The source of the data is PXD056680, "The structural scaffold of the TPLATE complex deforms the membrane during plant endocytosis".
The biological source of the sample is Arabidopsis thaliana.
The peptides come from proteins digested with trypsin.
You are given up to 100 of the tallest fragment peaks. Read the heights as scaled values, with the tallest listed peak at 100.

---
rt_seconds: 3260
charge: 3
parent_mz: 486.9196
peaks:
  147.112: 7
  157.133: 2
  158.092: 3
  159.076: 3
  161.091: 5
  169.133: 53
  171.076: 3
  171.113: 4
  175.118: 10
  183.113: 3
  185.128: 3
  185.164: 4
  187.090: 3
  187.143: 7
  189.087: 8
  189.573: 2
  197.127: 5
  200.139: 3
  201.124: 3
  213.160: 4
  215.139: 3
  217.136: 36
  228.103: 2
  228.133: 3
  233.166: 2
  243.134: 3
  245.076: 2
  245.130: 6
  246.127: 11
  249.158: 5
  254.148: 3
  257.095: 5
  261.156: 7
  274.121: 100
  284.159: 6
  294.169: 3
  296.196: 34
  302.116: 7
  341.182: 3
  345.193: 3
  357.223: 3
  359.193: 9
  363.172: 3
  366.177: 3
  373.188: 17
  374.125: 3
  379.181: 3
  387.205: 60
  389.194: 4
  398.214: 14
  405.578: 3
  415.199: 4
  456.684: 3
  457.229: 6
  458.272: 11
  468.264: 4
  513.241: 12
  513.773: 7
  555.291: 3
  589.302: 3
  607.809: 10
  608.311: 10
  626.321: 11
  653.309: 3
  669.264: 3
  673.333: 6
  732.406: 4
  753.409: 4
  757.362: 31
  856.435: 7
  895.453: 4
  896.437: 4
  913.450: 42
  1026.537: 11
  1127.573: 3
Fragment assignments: 147.11 is y1+ +K, 261.16 is y2+ +N, 398.21 is y3+ +H, 513.24 is y4+ +D, 626.32 is y5+ +I, 757.36 is y6+ +M, 379.18 is y6++, 856.44 is y7+ +V, 913.45 is y8+ +G, 457.23 is y8++, 1026.54 is y9+ +I, 513.77 is y9++, 1127.57 is y10+ +T, 607.81 is y11++ +S, 673.33 is y12++ +M, 245.13 is b2+ +LM, 608.31 is y5-H2O+, 895.45 is y8-H2O+, 896.44 is y8-NH3+, 555.29 is y10-H2O++, 415.20 is b4-H2O+, 217.14 is a2+, 359.19 is internal STIG, 366.18 is internal IDH
Possible identities:
  LMSTIGVMIDHNK, probability 99%
Molecular formula: C62H107N17O19S2; Calculated monoisotopic mass: 1457.7371 Da; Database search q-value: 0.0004; Neutral mass: 1457.737 Da; Order not fixed by the main ion series: none